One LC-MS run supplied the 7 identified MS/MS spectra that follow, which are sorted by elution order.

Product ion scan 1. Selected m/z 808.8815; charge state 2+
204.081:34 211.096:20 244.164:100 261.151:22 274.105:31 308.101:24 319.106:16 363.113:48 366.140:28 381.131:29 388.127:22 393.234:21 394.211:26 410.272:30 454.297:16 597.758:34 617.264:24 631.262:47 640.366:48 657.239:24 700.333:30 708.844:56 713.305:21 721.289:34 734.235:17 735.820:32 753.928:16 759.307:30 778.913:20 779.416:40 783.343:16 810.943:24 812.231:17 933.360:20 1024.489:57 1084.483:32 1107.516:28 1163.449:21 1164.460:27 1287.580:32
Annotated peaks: [(244.164, "y2"), (454.297, "y4"), (734.235, "b7"), (735.820, "b14²⁺"), (933.360, "b9"), (1163.449, "b11"), (1164.460, "b11 13C")]
Matches:
#1 NSC(+57.02)AADDKATEPLPK (fairly high)
Theoretical neutral mass: 1615.7512 Da | Species: Homo sapiens | Measured neutral mass: 1615.748 Da

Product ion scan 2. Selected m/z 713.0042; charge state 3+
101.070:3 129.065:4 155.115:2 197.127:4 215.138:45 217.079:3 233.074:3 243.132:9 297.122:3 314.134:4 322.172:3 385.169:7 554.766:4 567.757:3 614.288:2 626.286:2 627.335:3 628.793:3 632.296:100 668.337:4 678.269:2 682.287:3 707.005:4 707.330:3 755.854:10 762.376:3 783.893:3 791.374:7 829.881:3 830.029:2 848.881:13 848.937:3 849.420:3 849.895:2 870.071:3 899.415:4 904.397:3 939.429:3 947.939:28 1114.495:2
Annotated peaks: [(101.070, "immonium Q"), (215.138, "a2"), (217.079, "int(TD)"), (243.132, "b2"), (314.134, "int(PTD)"), (322.172, "b3-H2O"), (385.169, "int(PTDA)"), (614.288, "y10²⁺"), (632.296, "y16³⁺"), (707.005, "p-H2O³⁺"), (707.330, "y11²⁺"), (755.854, "y12²⁺"), (762.376, "y6"), (791.374, "y13²⁺"), (848.881, "y14²⁺"), (899.415, "y15²⁺"), (939.429, "y16-NH3²⁺"), (947.939, "y16²⁺")]
Matches:
#1 EIPTDAPWEAQHADKWDK (fairly high)
Theoretical neutral mass: 2135.9912 Da | Species: Homo sapiens | Measured neutral mass: 2135.991 Da

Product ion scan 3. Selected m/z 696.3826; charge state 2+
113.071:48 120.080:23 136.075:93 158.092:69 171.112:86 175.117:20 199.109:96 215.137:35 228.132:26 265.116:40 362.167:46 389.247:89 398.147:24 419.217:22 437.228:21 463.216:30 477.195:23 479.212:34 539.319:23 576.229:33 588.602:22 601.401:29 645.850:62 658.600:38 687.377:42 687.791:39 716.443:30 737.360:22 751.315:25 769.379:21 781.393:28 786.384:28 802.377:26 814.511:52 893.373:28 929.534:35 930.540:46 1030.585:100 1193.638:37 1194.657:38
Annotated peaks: [(136.075, "immonium Y"), (158.092, "y1-NH3"), (171.112, "a2"), (175.117, "y1"), (199.109, "b2"), (215.137, "int(TI)"), (228.132, "int(NI)"), (265.116, "int(YT)"), (362.167, "b3"), (389.247, "y3"), (463.216, "b4"), (477.195, "int(PYTD)"), (479.212, "int(YTDV)"), (601.401, "y5"), (645.850, "y11²⁺"), (687.377, "p-H2O²⁺"), (814.511, "y7"), (929.534, "y8"), (1030.585, "y9"), (1193.638, "y10")]
Matches:
#1 TPYTDVNIVTIR (high)
Theoretical neutral mass: 1390.7456 Da | Species: Homo sapiens | Measured neutral mass: 1390.751 Da

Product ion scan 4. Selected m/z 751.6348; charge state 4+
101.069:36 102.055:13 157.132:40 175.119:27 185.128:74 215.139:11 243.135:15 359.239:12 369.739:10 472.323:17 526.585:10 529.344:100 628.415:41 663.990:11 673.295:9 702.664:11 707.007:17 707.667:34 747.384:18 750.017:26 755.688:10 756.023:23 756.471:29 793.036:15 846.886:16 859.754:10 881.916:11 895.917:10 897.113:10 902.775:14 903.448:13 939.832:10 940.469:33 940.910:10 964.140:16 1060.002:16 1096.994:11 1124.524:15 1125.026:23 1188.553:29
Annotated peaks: [(101.069, "immonium Q"), (102.055, "immonium E"), (157.132, "a2"), (175.119, "y1"), (185.128, "b2"), (215.139, "int(IE-CO)"), (243.135, "int(IE)"), (359.239, "y3"), (472.323, "y4"), (529.344, "y5"), (628.415, "y6"), (663.990, "b18³⁺"), (707.007, "b19³⁺"), (747.384, "p-NH3⁴⁺"), (750.017, "b20³⁺"), (756.471, "y7"), (859.754, "y23³⁺"), (902.775, "y24³⁺"), (940.469, "y25³⁺"), (964.140, "y26³⁺"), (1060.002, "b19²⁺"), (1124.524, "b20²⁺"), (1125.026, "b20²⁺ 13C"), (1188.553, "b21²⁺")]
Matches:
#1 LAIEAGFHHIDSAHVYNNEEQVGLAIR (fairly high)
Theoretical neutral mass: 3002.4999 Da | Species: Homo sapiens | Measured neutral mass: 3002.510 Da

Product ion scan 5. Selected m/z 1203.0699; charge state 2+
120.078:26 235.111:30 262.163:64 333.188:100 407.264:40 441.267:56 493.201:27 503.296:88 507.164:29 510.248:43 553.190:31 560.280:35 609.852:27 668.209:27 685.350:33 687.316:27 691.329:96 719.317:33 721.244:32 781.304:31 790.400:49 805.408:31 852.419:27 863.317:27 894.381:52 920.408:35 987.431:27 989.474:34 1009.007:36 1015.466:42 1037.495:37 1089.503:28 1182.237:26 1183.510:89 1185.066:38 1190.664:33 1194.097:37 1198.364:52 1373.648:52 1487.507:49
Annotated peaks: [(120.078, "immonium F"), (333.188, "y2"), (503.296, "y4"), (507.164, "int(DFED)"), (687.316, "y12²⁺"), (719.317, "b6"), (852.419, "y7"), (989.474, "y8"), (1015.466, "y18²⁺"), (1373.648, "y12")]
Matches:
#1 IDFEDVIAEPEGTHSFDGIWK (fairly high)
Theoretical neutral mass: 2404.1223 Da | Species: Homo sapiens | Measured neutral mass: 2404.125 Da

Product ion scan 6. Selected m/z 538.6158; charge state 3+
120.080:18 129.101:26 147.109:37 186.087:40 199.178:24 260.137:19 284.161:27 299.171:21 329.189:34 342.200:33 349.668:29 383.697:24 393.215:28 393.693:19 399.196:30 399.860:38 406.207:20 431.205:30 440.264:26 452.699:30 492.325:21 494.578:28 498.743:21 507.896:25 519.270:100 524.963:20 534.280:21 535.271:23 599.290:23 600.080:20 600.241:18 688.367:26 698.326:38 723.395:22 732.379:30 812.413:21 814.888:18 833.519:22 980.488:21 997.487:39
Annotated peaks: [(260.137, "y4²⁺"), (299.171, "int(LAN)"), (393.693, "y7-NH3²⁺"), (431.205, "y3-NH3"), (519.270, "y4"), (698.326, "b5"), (732.379, "y6")]
Matches:
#1 VPEWWLANVAC(+57.02)LR (fairly high)
Theoretical neutral mass: 1612.8184 Da | Species: Homo sapiens | Measured neutral mass: 1612.826 Da

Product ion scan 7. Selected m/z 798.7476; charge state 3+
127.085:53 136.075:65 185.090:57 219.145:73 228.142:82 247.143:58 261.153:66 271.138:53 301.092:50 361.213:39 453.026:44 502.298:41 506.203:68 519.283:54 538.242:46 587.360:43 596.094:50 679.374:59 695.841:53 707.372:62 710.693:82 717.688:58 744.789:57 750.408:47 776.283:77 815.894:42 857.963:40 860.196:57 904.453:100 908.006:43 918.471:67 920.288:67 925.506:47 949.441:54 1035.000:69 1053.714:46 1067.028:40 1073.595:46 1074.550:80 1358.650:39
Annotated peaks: [(136.075, "immonium Y"), (247.143, "b2"), (261.153, "y2"), (502.298, "y4"), (904.453, "y7"), (925.506, "b9"), (1074.550, "y19²⁺")]
Matches:
#1 FVPSNPIGILTTSYC(+57.02)ELLQNK (fairly high)
Theoretical neutral mass: 2393.2301 Da | Species: Homo sapiens | Measured neutral mass: 2393.221 Da

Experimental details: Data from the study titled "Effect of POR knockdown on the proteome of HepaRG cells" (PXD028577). The sample was taken from Homo sapiens. The sample: strain: HepaRG; material: differentiated HepaRG cells. The protein sample was treated with trypsin for digestion. Mass spectrometer used: 6550 iFunnel Q-TOF LC/MS.